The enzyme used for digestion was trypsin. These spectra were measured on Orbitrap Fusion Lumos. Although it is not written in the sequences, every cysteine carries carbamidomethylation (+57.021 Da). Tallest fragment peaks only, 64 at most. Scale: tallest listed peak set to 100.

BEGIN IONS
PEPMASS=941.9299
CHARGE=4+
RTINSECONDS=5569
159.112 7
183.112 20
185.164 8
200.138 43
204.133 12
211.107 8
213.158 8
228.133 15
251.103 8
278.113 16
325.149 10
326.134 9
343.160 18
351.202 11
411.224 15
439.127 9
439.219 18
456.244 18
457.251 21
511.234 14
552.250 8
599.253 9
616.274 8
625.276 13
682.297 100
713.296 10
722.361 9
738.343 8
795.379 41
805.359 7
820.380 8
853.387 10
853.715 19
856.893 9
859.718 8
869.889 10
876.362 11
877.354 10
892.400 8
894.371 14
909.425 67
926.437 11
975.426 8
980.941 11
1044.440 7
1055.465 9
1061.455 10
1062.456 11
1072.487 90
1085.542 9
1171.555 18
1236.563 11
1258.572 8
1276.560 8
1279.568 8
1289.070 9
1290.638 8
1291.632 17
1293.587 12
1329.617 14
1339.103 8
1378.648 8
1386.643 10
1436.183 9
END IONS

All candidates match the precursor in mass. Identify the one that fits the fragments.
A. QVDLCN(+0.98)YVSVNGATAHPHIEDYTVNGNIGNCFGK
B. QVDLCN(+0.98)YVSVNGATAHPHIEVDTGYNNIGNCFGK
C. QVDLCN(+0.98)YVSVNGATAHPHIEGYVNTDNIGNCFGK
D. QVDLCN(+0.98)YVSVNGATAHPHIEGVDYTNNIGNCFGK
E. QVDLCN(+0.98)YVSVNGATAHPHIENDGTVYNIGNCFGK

E; QVDLCN(+0.98)YVSVNGATAHPHIENDGTVYNIGNCFGK. Tally of matched b and y ions: 16 for A, 16 for B, 16 for C, 16 for D and 19 for E.

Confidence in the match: 0.85
Competing matches: QVDLCNYVSVN(+0.98)GATAHPHIENDGTVYNIGNCFGK, 0.05
Explained peaks for the leading candidate: {"a2": 200.14, "y2": 204.13, "b2-NH3": 211.11, "b2": 228.13, "internal-YN": 278.11, "b3-H2O": 325.15, "b3-NH3": 326.13, "b3": 343.16, "y3": 351.20, "internal-CN(+0.98)Y": 439.13, "b4-NH3": 439.22, "b4": 456.24, "y4": 511.23, "b5-NH3": 599.25, "b5": 616.27, "y5": 625.28, "y6": 682.30, "b6-H2O": 713.30, "y7": 795.38, "b16-H2O++": 856.89, "b7-H2O": 876.36, "y8-NH3": 892.40, "b7": 894.37, "y8": 909.43, "b8-H2O": 975.43, "y9-NH3": 1055.47, "b9-H2O": 1062.46, "y9": 1072.49, "y10": 1171.56, "y23++": 1236.56, "b11-NH3": 1276.56, "b24-NH3++": 1289.07, "b11": 1293.59, "y12": 1329.62, "y26++": 1386.64, "y27++": 1436.18}